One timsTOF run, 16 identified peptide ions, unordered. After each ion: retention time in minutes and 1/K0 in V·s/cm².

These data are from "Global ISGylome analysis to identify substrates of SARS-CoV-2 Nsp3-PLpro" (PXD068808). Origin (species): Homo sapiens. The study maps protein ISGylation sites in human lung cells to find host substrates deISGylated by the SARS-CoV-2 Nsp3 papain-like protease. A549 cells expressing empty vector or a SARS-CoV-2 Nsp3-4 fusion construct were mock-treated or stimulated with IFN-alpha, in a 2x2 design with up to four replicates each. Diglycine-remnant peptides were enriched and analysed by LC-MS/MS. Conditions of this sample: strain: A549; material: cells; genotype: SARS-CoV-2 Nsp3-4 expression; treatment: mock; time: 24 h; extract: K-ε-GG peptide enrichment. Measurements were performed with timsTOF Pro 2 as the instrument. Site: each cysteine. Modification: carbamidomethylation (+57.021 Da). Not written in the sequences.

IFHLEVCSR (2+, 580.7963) RT 30.9 min; 1/K0 = 0.861
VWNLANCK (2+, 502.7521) RT 29.3 min; 1/K0 = 0.800
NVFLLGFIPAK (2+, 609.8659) RT 50.0 min; 1/K0 = 0.887
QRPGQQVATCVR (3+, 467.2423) RT 18.6 min; 1/K0 = 0.743
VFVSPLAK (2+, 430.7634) RT 31.6 min; 1/K0 = 0.751
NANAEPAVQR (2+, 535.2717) RT 17.1 min; 1/K0 = 0.778
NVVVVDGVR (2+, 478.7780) RT 27.2 min; 1/K0 = 0.773
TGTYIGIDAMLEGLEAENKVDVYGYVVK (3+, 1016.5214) RT 52.3 min; 1/K0 = 1.030
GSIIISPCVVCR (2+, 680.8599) RT 35.8 min; 1/K0 = 0.913
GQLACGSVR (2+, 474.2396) RT 19.0 min; 1/K0 = 0.767
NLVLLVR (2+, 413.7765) RT 37.2 min; 1/K0 = 0.747
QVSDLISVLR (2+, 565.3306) RT 41.3 min; 1/K0 = 0.823
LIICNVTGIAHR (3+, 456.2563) RT 33.0 min; 1/K0 = 0.735
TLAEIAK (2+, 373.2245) RT 23.6 min; 1/K0 = 0.748
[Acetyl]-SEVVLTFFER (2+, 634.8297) RT 39.9 min; 1/K0 = 0.901
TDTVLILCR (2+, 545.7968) RT 34.9 min; 1/K0 = 0.826